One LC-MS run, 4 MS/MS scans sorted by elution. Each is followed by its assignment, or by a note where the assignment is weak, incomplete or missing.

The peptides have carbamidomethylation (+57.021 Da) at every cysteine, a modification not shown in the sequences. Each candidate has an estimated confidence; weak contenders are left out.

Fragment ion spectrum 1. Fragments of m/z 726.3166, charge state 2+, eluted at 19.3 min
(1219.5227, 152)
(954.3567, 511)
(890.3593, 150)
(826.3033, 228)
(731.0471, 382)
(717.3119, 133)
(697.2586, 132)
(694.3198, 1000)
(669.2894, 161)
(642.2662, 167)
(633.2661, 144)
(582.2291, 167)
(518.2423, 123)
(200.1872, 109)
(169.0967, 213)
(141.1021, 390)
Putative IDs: {"PASK(+114.04)QEDEMM(+15.99)R": 0.50, "PASK(+114.04)QEDEM(+15.99)MR": 0.45}
Peaks accounted for for the leading candidate:
ion	m/z
y4	582.2291
y5 +D	697.2586
y6 +E	826.3033
y7 +Q	954.3567
y9++ +SK(+114.04)	642.2662
b2 +PA	169.0967
y7-CH4SO	890.3593
y9-CH4SO	1219.5227
y9-H2O++	633.2661
a2	141.1021
parent-H2O++	717.3119

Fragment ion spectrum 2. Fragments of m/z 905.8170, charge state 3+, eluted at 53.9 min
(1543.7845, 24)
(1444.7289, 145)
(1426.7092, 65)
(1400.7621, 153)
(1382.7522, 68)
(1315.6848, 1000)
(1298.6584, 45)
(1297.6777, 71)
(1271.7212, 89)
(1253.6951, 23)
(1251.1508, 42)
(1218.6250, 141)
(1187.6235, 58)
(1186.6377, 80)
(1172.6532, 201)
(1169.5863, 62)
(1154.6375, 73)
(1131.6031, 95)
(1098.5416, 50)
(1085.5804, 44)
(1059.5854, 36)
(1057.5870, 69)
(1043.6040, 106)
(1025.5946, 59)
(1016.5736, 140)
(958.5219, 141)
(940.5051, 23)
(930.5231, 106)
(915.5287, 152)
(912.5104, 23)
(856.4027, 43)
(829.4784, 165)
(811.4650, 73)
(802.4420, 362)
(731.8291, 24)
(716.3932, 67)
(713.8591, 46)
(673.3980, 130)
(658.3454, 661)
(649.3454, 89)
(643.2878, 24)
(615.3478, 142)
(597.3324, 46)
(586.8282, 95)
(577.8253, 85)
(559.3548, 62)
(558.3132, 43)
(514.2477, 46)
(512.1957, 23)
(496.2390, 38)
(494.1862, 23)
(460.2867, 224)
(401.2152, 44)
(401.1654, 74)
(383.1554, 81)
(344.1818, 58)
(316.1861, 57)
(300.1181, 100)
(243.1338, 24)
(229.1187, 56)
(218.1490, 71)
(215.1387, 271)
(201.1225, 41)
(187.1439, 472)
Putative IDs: {"TLTGK(+114.04)TITLEVEPSDTIENVK(+114.04)AK": 0.85}
Monoisotopic mass: 2714.4338 Da | Mass error: -1.7 ppm | Matched intensity: 88% | Bond coverage: 19 of 22
Peaks accounted for:
ion	m/z
y2 +AK	218.1490
y3 +K(+114.04)	460.2867
y4 +V	559.3548
y5 +N	673.3980
y6 +E	802.4420
y7 +I	915.5287
y8 +T	1016.5736
y9 +D	1131.6031
y10 +S	1218.6250
y11 +P	1315.6848
y11++	658.3454
y12 +E	1444.7289
y13 +V	1543.7845
y21++	1251.1508
b2 +TL	215.1387
b3 +T	316.1861
b5 +GK(+114.04)	615.3478
b6 +T	716.3932
b7 +I	829.4784
b8 +T	930.5231
b9 +L	1043.6040
b10 +E	1172.6532
b10++	586.8282
b11 +V	1271.7212
b12 +E	1400.7621
y2-NH3	201.1225
y11-H2O	1297.6777
y11-NH3	1298.6584
y11-H2O++	649.3454
y12-H2O	1426.7092
y12-H2O++	713.8591
b5-H2O	597.3324
b7-H2O	811.4650
b8-H2O	912.5104
b9-H2O	1025.5946
b10-H2O	1154.6375
b10-H2O++	577.8253
b11-H2O	1253.6951
b12-H2O	1382.7522
a2	187.1439
internal EV	229.1187
internal LE	243.1338
internal PSD	300.1181
internal TLE	344.1818
internal PSDT	401.1654
internal TGK(+114.04)	401.2152
internal PSDTI	514.2477
internal PSDTIE	643.2878

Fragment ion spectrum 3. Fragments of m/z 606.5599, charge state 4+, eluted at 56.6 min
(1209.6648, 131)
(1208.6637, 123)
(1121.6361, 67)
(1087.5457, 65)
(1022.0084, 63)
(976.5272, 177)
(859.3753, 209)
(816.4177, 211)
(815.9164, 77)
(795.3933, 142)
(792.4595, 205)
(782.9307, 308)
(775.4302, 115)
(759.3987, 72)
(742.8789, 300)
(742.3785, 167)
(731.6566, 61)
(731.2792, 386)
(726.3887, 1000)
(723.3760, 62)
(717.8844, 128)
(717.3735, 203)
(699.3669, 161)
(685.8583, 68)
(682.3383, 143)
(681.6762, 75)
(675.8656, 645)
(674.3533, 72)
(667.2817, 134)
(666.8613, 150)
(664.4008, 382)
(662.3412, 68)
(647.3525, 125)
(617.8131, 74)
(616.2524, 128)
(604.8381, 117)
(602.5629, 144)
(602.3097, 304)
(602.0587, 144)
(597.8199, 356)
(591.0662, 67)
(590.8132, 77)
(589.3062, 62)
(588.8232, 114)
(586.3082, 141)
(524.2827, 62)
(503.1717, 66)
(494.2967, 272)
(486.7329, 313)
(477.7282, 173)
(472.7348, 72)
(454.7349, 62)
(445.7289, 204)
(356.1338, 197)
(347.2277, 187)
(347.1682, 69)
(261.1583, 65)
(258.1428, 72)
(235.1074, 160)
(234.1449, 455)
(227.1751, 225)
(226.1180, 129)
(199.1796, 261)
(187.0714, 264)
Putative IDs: {"HW(+31.99)M(+15.99)LDKLTGVFAPRPSTGPHK": 0.90}
Monoisotopic mass: 2422.2216 Da | Mass error: -4.6 ppm | Matched intensity: 47% | Bond coverage: 13 of 20
Peaks accounted for:
ion	m/z
y7	723.3760
y9 +PR	976.5272
y10++ +A	524.2827
y11++ +F	597.8199
y12++ +V	647.3525
y13++ +G	675.8656
y14++ +T	726.3887
y15++ +L	782.9307
b2 +HW(+31.99)	356.1338
b3 +M(+15.99)	503.1717
b4 +L	616.2524
b5 +D	731.2792
b6 +K	859.3753
b7++ +L	486.7329
b18++	1022.0084
b18+++	681.6762
y11-NH3++	589.3062
y13-H2O++	666.8613
b5-CH4SO	667.2817
b7-H2O++	477.7282
parent-H2O++++	602.0587
parent-NH3++++	602.3097
internal TGV	258.1428
parent-NH3++++ 13C	602.5629

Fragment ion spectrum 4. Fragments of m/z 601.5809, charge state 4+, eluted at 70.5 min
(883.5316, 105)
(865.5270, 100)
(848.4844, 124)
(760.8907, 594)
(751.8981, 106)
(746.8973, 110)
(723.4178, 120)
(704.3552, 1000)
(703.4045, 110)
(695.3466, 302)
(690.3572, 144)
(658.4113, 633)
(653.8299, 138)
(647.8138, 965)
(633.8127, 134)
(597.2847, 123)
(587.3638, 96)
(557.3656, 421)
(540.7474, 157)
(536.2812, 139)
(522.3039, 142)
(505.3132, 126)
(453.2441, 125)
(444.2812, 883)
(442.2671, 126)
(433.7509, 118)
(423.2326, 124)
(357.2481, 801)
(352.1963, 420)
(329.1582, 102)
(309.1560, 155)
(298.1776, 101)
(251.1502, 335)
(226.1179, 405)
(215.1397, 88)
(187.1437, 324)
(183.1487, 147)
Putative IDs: {"TLHTTASNW(+31.99)LHLIPQTLSPLK": 0.80}
Peaks accounted for:
ion	m/z
y3 +PLK	357.2481
y4 +S	444.2812
y5 +L	557.3656
y6 +T	658.4113
y8 +PQ	883.5316
y8++	442.2671
b2 +TL	215.1397
b3 +H	352.1963
b4 +T	453.2441
b11++	647.8138
b12++ +L	704.3552
b13++ +I	760.8907
y8-H2O	865.5270
y8-NH3++	433.7509
b5-H2O	536.2812
b12-H2O++	695.3466
b13-H2O++	751.8981
a2	187.1437
internal PQ	226.1179
internal LH	251.1502
internal LSP	298.1776

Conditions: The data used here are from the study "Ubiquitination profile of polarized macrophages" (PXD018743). The sample was obtained from Mus musculus. Urea lysis, DTT reduction, iodoacetamide alkylation, trypsin digestion, C18 desalting, K-ε-GG antibody enrichment (PTMScan); nanoLC on 30 cm C18 column, Q Exactive Plus data-dependent top 10, positive mode. Recorded for this sample: material: macrophages; treatment: vehicle (PBS); extract: K-ε-GG ubiquitin remnant peptide enrichment. Proteins were digested with trypsin. Fragmentation was carried out by HCD.